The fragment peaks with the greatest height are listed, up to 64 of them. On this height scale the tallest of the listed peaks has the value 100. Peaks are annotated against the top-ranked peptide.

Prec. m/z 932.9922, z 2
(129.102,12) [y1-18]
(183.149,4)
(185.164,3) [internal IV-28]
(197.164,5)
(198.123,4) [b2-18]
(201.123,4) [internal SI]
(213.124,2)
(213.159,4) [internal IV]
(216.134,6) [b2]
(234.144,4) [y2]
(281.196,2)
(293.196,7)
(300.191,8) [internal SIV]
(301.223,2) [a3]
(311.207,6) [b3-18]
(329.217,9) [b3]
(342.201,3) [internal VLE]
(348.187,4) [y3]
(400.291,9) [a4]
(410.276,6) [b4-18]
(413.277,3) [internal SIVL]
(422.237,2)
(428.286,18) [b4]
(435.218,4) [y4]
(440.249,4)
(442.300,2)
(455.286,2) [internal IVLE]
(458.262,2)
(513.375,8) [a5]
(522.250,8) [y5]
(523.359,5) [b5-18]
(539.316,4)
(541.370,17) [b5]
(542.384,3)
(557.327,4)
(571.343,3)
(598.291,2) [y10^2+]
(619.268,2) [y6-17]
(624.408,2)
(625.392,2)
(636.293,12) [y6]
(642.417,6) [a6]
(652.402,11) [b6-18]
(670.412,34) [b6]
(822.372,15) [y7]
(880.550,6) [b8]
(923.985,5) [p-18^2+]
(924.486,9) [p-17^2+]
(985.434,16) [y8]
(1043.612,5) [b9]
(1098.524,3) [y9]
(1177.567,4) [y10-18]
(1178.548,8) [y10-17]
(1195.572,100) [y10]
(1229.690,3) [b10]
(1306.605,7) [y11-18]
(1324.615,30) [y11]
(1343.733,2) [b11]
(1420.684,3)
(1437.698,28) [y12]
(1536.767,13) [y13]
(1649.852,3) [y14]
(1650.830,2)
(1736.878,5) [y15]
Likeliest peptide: KSIVLEPIYWNSSNSK
Match confidence: 99%
Lower-ranked matches: none in contention
Modifications: none
Monoisotopic mass: 1863.9731 Da
Bonds covered: 14 of 15
Protein match: Ephrin-B2 (EFNB2, P52799)
Residues: 26-41
Observed mass: 1863.970 Da
Order not shown by the fragments: S15-K16

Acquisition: Species of origin: Homo sapiens. The fragmentation method was HCD.